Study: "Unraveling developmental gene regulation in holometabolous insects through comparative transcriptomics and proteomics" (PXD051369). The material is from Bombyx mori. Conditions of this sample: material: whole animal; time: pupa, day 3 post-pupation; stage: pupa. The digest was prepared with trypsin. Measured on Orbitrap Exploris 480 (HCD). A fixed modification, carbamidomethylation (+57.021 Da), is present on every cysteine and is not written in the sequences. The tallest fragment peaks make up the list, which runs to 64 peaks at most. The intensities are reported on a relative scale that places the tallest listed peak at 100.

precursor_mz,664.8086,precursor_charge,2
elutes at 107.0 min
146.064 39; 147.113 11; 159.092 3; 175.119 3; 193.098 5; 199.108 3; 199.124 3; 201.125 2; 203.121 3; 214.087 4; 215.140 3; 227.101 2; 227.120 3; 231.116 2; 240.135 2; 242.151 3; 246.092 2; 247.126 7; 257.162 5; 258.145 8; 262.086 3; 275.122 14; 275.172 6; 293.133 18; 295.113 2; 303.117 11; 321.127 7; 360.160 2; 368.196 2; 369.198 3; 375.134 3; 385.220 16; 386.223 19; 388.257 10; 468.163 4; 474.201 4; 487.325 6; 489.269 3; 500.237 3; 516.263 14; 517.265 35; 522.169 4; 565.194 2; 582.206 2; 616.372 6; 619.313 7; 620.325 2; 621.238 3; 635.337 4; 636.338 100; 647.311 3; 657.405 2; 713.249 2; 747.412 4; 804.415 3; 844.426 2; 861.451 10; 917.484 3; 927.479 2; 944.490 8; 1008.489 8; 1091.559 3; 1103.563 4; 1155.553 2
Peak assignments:
147.11: y1 +K
275.17: y2 +Q
388.26: y3 +L
487.33: y4 +V
616.37: y5 +E
747.41: y6 +M
861.45: y7 +N
1008.49: y8 +M(ox)
1155.55: y9 +F
321.13: b2 +(ac)-MF
468.16: b3 +M(ox)
582.21: b4 +N
713.25: b5 +M
257.16: y2-H2O
258.15: y2-NH3
844.43: y7-NH3
944.49: y8-CH4SO
1091.56: y9-CH4SO
303.12: b2-H2O
146.06: a1
293.13: a2
360.16: internal-MEV
375.13: internal-NME
474.20: internal-NMEV
522.17: internal-M(ox)NME
Plausible peptides: {"(ac)-MFM(ox)NMEVLQK": "probable"}
Molecular formula: C57H93N13O17S3
Precursor error: +3.9 ppm
Matched intensity: 38%
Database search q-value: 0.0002
Observed mass: 1327.603 Da
Order taken from the database: none